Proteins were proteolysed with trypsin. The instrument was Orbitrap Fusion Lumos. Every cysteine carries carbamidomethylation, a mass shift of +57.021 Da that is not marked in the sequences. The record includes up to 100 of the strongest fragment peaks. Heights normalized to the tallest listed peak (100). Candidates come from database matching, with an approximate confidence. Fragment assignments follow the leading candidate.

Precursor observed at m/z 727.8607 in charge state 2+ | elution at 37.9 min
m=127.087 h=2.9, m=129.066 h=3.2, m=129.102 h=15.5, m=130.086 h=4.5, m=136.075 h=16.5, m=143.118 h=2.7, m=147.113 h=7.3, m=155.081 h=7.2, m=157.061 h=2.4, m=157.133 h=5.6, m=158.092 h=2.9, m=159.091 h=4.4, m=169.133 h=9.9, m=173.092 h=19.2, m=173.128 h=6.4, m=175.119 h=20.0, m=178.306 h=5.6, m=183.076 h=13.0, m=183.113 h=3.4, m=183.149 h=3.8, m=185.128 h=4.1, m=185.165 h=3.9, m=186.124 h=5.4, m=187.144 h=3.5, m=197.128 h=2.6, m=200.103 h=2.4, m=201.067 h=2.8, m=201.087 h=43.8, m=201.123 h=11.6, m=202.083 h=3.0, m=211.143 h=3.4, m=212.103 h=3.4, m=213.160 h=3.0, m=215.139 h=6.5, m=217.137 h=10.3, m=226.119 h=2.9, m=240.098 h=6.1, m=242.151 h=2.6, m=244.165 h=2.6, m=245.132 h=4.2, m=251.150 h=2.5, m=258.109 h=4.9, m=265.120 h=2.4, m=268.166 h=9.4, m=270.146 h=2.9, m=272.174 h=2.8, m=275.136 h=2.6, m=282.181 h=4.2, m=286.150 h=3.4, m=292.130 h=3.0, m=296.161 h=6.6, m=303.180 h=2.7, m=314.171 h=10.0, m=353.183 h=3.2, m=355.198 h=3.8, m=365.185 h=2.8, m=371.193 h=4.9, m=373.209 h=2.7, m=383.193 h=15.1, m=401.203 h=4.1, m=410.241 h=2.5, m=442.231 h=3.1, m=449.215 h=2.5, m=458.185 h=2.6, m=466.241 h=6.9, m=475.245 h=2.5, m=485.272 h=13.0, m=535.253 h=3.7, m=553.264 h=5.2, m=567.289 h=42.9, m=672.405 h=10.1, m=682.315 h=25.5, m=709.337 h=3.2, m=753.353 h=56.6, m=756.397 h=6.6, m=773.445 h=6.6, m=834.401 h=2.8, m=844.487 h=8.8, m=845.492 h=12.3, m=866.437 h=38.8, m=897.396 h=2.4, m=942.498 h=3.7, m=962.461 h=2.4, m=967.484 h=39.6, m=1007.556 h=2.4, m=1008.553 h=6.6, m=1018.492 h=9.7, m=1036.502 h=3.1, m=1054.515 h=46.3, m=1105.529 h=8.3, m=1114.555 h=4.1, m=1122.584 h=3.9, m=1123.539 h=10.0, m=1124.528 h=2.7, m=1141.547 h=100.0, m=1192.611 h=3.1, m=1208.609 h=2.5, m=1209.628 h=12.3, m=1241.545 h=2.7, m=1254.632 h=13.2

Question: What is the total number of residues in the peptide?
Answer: It has 13 residues.

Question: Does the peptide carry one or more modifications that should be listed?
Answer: The answer is no.

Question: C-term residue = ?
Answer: Arginine, symbol R.

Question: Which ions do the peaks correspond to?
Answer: y(1) = 175.119; y(2) = 303.180; y(3) = 466.241; y(4) = 567.289; y(5) = 682.315; y(6) = 753.353; y(7) = 866.437; y(8) = 967.484; y(9) = 1054.515; y(10) = 1141.547; y(11) = 1254.632; b(2) = 201.087; b(3) = 314.171; b(4) = 401.203; y(1)-NH3 = 158.092; y(2)-NH3 = 286.150; y(3)-NH3 = 449.215; y(8)-H2O 2+ = 475.245; y(9)-H2O = 1036.502; y(10)-H2O = 1123.539; y(10)-NH3 = 1124.528; b(2)-H2O = 183.076; b(3)-H2O = 296.161; b(4)-H2O = 383.193; a(2) = 173.092; a(4) = 373.209; internal AI-CO = 157.133; internal IS-CO = 173.128; internal IS-H2O = 183.113; internal AI = 185.128; internal TL-CO = 187.144; internal TL-H2O = 197.128; internal IS = 201.123; internal TL = 215.139; internal TY = 265.120; internal YQ = 292.130; Y immonium = 136.075

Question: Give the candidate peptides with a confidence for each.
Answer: EAISSTLADTYQR (firm)